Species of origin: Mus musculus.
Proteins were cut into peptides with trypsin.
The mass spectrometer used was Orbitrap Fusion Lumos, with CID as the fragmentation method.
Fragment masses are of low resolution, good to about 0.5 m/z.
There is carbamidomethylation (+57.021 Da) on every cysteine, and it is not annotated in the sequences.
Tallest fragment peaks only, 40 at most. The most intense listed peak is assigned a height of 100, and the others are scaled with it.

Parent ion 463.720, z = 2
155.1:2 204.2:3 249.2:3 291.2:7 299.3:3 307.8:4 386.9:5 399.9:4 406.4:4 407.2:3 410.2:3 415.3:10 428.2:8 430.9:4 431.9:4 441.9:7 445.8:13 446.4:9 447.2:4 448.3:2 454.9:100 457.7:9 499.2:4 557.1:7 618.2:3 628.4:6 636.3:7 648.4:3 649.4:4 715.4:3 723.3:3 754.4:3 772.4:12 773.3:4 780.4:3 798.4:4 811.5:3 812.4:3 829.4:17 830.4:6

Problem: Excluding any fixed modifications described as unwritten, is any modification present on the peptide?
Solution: Negative.

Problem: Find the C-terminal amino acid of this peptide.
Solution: Lysine, written K.

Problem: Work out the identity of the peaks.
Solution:
m/z 204.2: y2 +GK
m/z 291.2: y3 +S
m/z 428.2: y4 +H
m/z 628.4: y6 +AE
m/z 715.4: y7 +S
m/z 772.4: y8 +G
m/z 829.4: y9 +G
m/z 415.3: y9²⁺
m/z 155.1: b2 +PG
m/z 299.3: b4 +GS
m/z 499.2: b6 +AE
m/z 636.3: b7 +H
m/z 723.3: b8 +S
m/z 780.4: b9 +G
m/z 410.2: y4-H2O
m/z 754.4: y8-H2O
m/z 811.5: y9-H2O
m/z 618.2: b7-H2O
m/z 454.9: parent-H2O²⁺
m/z 773.3: y8 iso1
m/z 830.4: y9 iso1

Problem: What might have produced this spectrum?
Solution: PGGSAEHSGK 0.99

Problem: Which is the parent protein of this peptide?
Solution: Protein piccolo (Pclo, Q9QYX7), residues 4467 to 4476.